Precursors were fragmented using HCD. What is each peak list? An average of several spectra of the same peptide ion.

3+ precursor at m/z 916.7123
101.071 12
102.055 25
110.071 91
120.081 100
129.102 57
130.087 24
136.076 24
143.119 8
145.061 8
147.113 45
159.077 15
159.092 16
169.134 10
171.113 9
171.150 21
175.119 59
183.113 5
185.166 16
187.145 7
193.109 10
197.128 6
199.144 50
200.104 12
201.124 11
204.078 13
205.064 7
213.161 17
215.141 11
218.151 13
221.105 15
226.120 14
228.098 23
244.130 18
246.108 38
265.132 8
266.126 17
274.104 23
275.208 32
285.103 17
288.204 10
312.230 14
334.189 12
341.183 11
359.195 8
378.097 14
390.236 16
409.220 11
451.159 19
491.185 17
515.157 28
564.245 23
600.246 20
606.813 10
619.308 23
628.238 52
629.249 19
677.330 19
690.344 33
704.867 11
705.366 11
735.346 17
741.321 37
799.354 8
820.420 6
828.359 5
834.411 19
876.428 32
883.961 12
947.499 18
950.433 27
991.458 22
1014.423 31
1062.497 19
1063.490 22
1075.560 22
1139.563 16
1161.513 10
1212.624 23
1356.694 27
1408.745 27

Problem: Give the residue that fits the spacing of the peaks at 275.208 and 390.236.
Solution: Peak-to-peak difference 115.028; matches aspartate (D), residue mass 115.027.

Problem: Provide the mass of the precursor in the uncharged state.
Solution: Neutral mass = 3 × (m/z − 1.00728) = 2747.115 Da.

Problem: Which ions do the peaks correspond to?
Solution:
ion	m/z
y1	147.113
y2	275.208
y3	390.236
y5	619.308
y6	690.344
y7	876.428
y8	991.458
y9	1062.497
b2	285.103
b4	515.157
b5	628.238
b6	741.321
b7	828.359
b9	1014.423
y1-H2O	129.102
y1-NH3	130.087
y4-H2O^2	244.130
b2-CH4SO	221.105
b4-CH4SO	451.159
b5-CH4SO	564.245
b6-CH4SO	677.330
b9-CH4SO	950.433
a5	600.246
internal-SGE	274.104
internal-M(ox)DD	378.097
internal-M(ox)DDI	491.185
immonium E	102.055
immonium H	110.071
immonium F	120.081
immonium W	159.092
b5 M+1	629.249
y9 M+1	1063.490

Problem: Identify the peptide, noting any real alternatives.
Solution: HM(ox)DDIISGEFSSGM(ox)M(ox)ADWANDDKK (confidence 0.99)

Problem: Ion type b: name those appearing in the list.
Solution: b2, b4, b5, b6, b7 and b9.

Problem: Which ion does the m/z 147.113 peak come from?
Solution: The peak at m/z 147.113 is assigned to y1, which represents the last residue (K), charge 1+.